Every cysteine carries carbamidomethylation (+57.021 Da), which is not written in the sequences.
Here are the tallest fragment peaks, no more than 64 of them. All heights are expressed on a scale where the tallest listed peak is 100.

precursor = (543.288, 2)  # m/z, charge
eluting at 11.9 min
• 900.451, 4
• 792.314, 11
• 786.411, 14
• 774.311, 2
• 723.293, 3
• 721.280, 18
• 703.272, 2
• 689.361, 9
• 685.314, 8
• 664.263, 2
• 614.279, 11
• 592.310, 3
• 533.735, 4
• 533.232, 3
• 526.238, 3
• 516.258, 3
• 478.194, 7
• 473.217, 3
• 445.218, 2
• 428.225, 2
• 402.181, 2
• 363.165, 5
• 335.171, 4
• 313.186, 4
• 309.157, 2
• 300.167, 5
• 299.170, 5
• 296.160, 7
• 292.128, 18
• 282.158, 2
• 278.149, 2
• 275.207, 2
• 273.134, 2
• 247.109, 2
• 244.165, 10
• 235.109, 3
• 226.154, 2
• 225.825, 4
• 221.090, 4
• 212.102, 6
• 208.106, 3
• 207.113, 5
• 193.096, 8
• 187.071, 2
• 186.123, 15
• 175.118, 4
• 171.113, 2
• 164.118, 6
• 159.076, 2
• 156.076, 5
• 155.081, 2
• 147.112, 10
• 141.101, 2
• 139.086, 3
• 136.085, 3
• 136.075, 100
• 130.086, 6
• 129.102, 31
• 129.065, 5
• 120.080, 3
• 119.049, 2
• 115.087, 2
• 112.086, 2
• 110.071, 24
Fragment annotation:
imm(F): 120.080
y1-18: 129.102
y1-17: 130.086
y1: 147.112
b2: 186.123
b3-18: 282.158
b6^2: 296.160
b3: 300.167
y5: 592.310
y6: 689.361
y7: 786.411
y8: 900.451
Possible sequences:
1. GKNPPPNFSK, probability 0.99
Mods: none; Chemical formula: C49H76N14O14; Monoisotopic mass: 1084.5665 Da; Share of listed intensity explained: 24%; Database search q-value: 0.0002; Source protein: Importin subunit alpha-6 (KPNA5, O15131); Residues: 243-252; Species: Homo sapiens; Order not fixed by the main ion series: G1-K2, N7-S9

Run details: Source species: Homo sapiens. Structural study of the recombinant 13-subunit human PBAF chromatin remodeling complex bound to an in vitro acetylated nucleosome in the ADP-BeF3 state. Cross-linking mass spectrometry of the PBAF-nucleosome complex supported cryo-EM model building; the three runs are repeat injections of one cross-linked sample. Conditions of this sample: strain: Expi293F; material: purified recombinant PBAF complex bound to acetylated nucleosome; treatment: DSS cross-linking with ADP-BeF3. Peptides were produced with trypsin as the protease. Instrument: Q Exactive (fragmentation by HCD).